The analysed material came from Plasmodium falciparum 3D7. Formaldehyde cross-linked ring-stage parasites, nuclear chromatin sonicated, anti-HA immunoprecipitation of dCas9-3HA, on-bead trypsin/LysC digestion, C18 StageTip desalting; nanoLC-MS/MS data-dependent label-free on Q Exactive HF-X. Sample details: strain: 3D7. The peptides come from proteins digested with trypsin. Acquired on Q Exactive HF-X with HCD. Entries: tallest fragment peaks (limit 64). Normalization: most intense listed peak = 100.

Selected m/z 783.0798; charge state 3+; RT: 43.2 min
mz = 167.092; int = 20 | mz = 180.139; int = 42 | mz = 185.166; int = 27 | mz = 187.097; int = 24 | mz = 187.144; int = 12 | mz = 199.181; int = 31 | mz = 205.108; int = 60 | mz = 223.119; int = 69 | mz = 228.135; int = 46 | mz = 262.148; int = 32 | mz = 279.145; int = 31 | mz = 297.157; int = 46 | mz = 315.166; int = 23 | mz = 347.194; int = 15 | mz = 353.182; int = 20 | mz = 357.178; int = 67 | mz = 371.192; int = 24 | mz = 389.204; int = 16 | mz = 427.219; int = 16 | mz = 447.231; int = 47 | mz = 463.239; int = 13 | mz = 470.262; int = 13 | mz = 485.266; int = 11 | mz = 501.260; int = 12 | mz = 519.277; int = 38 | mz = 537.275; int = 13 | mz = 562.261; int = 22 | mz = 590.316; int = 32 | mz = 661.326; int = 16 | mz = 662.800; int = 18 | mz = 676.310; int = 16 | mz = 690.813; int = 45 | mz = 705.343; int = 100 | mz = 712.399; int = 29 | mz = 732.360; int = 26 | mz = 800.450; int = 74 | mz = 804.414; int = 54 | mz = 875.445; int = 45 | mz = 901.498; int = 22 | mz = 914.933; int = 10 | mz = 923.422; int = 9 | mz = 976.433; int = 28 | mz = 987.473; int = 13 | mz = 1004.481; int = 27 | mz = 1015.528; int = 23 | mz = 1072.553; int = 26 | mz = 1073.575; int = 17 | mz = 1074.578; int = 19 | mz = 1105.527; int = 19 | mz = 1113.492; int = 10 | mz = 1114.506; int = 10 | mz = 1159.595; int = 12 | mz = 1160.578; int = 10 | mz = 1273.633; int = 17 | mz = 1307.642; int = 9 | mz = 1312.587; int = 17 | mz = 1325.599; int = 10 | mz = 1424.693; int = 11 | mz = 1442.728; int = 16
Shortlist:
- INEIKNPPPANSGNTPNTLLDK, probability 99%
Modifications: none; Chemical formula: C101H167N29O35; Bond coverage: 11 of 21; Protein: Merozoite surface protein 1 (MSP1, Q8I0U8); Location: 337-358; Measured neutral mass: 2346.218 Da
Labelled peaks: 228.14 b2, 357.18 b3, 470.26 b4, 712.40 b6, 800.45 y7, 875.45 y17++, 901.50 y8, 1015.53 y9, 1072.55 y10, 1074.58 b10, 1159.60 y11, 1273.63 y12, 1424.69 y14-NH3